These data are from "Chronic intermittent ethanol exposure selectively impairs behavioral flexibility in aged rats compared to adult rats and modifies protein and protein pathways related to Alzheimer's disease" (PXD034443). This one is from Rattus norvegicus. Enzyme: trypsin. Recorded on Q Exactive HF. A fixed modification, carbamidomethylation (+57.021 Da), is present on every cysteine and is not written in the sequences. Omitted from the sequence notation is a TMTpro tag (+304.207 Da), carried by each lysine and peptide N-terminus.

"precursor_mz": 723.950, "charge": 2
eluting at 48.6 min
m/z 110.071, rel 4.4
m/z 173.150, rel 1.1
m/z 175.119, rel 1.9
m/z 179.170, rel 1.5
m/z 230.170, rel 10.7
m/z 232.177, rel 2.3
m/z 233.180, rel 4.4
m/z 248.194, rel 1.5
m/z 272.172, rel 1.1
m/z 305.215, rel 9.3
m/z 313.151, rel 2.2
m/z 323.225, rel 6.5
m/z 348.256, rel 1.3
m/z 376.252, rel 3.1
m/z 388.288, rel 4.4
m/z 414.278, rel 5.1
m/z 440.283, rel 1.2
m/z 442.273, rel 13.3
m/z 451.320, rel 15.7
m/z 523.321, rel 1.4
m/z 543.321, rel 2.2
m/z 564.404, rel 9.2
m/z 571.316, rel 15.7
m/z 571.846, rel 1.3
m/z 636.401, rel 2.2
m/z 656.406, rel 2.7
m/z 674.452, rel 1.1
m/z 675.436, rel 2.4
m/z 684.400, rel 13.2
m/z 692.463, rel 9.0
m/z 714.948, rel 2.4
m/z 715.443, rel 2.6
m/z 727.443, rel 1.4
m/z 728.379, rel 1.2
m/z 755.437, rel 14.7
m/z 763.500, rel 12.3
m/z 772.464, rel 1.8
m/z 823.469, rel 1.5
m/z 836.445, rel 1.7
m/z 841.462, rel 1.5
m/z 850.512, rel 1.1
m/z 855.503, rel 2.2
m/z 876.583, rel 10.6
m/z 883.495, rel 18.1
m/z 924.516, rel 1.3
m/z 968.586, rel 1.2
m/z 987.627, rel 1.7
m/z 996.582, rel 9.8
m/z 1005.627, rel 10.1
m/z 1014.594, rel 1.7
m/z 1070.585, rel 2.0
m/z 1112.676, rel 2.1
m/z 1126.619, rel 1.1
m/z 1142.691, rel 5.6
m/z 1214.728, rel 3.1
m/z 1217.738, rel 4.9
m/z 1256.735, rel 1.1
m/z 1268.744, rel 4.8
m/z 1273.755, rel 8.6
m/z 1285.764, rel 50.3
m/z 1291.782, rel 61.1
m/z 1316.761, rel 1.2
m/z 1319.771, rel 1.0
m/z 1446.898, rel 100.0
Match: HELAQLK [0.99]
Modifications: only the fixed ones
Molecular formula: C53[13C]14H113N13[15N]4O17
Theoretical neutral mass: 1445.8851 Da
Backbone bonds with an ion: 6 of 6
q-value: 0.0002
Measured neutral mass: 1445.885 Da
Annotated peaks:
ion	m/z
Imm-H	110.071
whole tag	305.215
a1+	414.278
b1+	442.273
y1+	451.320
a2+	543.321
y2+	564.404
b2+	571.316
a3+	656.406
y3-H2O+	674.452
y3-NH3+	675.436
b3+	684.400
y3+	692.463
precursor-H2O++	714.948
precursor-NH3++	715.443
a4+	727.443
b4+	755.437
y4+	763.500
a5+	855.503
y5+	876.583
b5+	883.495
a6+	968.586
b6+	996.582
y6+	1005.627
precursor+	1446.898